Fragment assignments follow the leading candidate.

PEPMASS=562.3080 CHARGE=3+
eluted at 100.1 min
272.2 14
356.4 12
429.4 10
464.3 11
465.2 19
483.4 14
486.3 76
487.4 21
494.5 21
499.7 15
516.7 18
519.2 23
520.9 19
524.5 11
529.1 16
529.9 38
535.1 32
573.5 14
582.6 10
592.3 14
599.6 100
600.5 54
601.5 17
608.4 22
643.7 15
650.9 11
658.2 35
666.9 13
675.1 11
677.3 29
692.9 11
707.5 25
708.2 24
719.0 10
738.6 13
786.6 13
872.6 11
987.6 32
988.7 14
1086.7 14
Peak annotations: 272.2 y2 +PR, 486.3 y4 +DV, 599.6 y5 +L, 872.6 b8, 987.6 b9 +D, 494.5 b9 2+, 1086.7 b10 +V, 658.2 b12 2+ +LD, 707.5 b13 2+ +V, 535.1 b10-H2O 2+, 487.4 y4 M+1, 988.7 b9 M+1
Peptide candidates:
- KVTVEDLSDVLDVPR | 90%
Intensity explained: 45%

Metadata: The sample comes from Haloferax volcanii. Sample details: material: cytoplasmic extract, nickel affinity eluate; extract: His6-tag co-affinity isolation, tryptic digest. The proteins had been digested by trypsin. Instrument = LTQ Orbitrap Velos; fragmentation = CID. Fragment masses are of low resolution, good to about 0.5 m/z.